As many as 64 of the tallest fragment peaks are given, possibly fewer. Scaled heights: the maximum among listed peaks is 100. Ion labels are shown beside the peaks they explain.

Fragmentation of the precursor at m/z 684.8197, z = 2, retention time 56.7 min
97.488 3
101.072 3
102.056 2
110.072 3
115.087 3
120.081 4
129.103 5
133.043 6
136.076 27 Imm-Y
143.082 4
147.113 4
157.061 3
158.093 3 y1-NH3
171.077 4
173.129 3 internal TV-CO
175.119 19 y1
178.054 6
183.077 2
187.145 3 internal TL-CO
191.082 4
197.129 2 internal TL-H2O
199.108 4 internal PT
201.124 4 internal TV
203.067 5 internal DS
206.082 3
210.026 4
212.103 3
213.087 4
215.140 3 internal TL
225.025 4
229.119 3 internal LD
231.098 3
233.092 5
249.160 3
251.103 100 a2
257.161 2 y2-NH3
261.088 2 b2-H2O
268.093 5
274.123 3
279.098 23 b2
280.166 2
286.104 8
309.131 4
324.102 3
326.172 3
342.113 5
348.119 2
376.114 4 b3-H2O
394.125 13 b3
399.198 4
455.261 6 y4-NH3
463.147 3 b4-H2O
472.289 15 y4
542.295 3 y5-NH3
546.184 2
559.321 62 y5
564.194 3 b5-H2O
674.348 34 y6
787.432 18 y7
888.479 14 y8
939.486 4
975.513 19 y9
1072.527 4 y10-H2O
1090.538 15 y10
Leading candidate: DYDSTLDSPTVR, 0.99
Modified residues: none
Formula: C57H89N15O24
Theoretical neutral mass: 1367.6205 Da
Bond coverage: 8 of 11
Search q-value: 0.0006
Observed mass: 1367.625 Da
Peptide ends: one end was not made by the enzyme

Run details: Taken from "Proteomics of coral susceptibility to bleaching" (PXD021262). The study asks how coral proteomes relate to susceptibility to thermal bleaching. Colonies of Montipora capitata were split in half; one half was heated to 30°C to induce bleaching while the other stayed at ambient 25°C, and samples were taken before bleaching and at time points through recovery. Conditions of this sample: organism: Montipora capitata; material: coral tissue and skeletal matrix. Proteolytic enzyme: trypsin. Spectra from Q Exactive, fragmentation method HCD.